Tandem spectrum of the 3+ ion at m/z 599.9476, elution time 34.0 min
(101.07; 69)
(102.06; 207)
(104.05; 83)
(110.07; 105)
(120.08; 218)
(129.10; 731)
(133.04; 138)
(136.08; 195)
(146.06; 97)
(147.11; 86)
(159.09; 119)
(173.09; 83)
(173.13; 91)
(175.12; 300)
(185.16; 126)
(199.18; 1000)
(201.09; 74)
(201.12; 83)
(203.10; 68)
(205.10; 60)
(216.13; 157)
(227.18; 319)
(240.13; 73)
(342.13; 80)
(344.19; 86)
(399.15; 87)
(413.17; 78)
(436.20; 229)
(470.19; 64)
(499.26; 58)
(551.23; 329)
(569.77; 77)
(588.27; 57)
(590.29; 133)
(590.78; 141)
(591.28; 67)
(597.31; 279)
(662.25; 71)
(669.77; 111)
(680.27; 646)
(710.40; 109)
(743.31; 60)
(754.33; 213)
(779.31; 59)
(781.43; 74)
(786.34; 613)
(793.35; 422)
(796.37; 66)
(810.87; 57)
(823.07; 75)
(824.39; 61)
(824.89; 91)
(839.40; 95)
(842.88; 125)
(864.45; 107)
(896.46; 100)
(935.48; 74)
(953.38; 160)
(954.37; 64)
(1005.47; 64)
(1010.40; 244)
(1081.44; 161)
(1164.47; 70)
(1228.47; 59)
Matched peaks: [(175.12, "y1 +R"), (436.20, "y3 +C(cam)T"), (551.23, "y4 +D"), (680.27, "y5 +E"), (793.35, "y6 +L"), (953.38, "y7 +C(cam)"), (1010.40, "y8 +G"), (1081.44, "y9 +A"), (1228.47, "y10 +M(ox)"), (786.34, "y13(2+) +SKQ"), (842.88, "y14(2+) +L"), (227.18, "b2 +LL"), (662.25, "y5-H2O"), (669.77, "y11-H2O(2+)"), (754.33, "y13-CH4SO(2+)"), (199.18, "a2"), (173.13, "internal LS-CO"), (201.12, "internal LS"), (216.13, "internal SK"), (344.19, "internal SKQ"), (101.07, "imm. Q"), (102.06, "imm. E"), (104.05, "imm. M"), (133.04, "imm. C(cam)")]
Top hit: LLSKQM(ox)AGC(cam)LEDC(cam)TR (prob. 99%)
PTMs: oxidation on M6, carbamidomethylation on C9 and carbamidomethylation on C13
Calculated monoisotopic mass: 1796.8219 Da
Matched intensity: 57%
Backbone bonds with an ion: 11 of 14
From protein: DNA-directed RNA polymerase, mitochondrial (POLRMT, O00411)
Protein positions: 166-180

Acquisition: The specimen is from Homo sapiens. Sample conditions: strain: K562; material: nuclear fraction; extract: total protein; method: nanoLC-MS/MS Q Exactive Plus, data-dependent. The digest was prepared with trypsin. Fragmentation was carried out by HCD.